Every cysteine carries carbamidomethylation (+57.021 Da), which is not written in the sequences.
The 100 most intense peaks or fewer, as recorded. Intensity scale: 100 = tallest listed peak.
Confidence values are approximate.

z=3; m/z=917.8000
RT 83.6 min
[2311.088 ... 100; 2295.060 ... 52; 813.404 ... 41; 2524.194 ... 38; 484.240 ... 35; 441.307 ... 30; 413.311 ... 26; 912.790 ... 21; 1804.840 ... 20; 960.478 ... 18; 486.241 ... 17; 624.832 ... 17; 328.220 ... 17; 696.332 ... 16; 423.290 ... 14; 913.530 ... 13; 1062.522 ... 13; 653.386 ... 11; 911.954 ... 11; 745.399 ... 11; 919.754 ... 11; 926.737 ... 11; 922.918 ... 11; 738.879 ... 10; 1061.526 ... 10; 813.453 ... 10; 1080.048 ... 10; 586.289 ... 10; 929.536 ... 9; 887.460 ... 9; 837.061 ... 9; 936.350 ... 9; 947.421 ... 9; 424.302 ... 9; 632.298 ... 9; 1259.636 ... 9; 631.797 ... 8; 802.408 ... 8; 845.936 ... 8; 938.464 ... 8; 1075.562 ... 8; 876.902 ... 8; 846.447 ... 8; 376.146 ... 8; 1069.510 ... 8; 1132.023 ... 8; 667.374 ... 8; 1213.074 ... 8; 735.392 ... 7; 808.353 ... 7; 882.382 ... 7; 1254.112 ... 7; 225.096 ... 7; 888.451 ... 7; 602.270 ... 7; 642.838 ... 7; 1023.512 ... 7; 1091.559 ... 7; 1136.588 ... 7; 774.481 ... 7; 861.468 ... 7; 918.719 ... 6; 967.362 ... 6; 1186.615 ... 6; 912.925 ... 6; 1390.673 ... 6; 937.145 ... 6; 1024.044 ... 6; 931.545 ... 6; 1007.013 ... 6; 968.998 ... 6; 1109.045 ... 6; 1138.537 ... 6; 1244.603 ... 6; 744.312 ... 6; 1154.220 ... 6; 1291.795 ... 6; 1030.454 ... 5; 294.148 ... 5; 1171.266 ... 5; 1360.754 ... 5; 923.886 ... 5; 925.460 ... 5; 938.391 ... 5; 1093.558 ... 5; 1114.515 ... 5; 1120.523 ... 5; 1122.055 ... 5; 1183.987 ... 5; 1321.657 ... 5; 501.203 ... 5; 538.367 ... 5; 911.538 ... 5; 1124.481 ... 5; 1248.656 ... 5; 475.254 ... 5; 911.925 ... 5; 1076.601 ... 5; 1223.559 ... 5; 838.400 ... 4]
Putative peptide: IITIPDYIFDGLQNSTFSEISYSK
Certainty: 0.99
Modifications: none | Chemical formula: C127H191N27O41 | Share of listed intensity explained: 38% | Bond coverage: 13 of 23
Fragment ions: 484.240 = y4, 813.404 = y7, 960.478 = y8, 1061.526 = y9, 631.797 = y11^2, 1390.673 = y12, 838.400 = y15^2, 911.925 = y16^2, 2311.088 = y20, 328.220 = b3, 441.307 = b4, 538.367 = b5, 653.386 = b6, 929.536 = b8, 1076.601 = b9, 1248.656 = b11, 1244.603 = y11-H2O, 1804.840 = y16-H2O, 1254.112 = y22-H2O^2, 423.290 = b4-H2O, 911.538 = b8-H2O, 413.311 = a4, 632.298 = y11^2 iso1, 1062.522 = y9 iso1

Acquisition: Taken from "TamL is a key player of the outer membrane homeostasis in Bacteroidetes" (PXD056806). Sample source (organism): Flavobacterium johnsoniae. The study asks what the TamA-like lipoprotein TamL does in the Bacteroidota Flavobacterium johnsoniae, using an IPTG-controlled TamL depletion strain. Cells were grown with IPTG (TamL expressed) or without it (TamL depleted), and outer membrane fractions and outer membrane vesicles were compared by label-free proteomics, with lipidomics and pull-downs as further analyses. Experimental condition: medium: CYE medium. Proteolysis was carried out with trypsin. The measurements were made on timsTOF Pro.